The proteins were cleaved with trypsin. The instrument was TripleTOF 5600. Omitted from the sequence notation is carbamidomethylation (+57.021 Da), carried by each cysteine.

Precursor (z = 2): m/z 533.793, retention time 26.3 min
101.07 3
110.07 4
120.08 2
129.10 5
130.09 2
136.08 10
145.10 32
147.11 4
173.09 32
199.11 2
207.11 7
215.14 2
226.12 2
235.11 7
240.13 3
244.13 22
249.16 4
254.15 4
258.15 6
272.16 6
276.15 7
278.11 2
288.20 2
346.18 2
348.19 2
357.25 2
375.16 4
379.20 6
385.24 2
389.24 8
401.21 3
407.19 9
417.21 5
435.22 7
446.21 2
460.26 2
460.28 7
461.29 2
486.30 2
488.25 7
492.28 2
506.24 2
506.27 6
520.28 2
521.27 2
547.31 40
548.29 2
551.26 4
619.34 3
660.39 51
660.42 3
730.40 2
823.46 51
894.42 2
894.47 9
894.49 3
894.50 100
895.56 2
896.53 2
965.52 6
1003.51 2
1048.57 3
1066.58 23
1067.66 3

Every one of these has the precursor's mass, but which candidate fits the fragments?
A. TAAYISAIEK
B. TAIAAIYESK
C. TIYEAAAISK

Pick A, TAAYISAIEK. Matched b and y ions by option: 13 for A, 4 for B and 3 for C.

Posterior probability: 0.99
Identified fragments: 147.11 y1, 276.15 y2, 389.24 y3, 460.28 y4, 547.31 y5, 660.39 y6, 823.46 y7, 894.49 y8, 965.52 y9, 173.09 b2, 244.13 b3, 407.19 b4, 520.28 b5, 129.10 y1-H2O, 130.09 y1-NH3, 258.15 y2-H2O, 226.12 b3-H2O, 145.10 a2, 379.20 a4, 492.28 a5, 1066.58 p, 207.11 AY-CO internal, 235.11 AY internal, 254.15 ISA-H2O internal, 272.16 ISA internal, 348.19 AYI internal, 385.24 ISAI internal, 435.22 AYIS internal, 136.08 imm. Y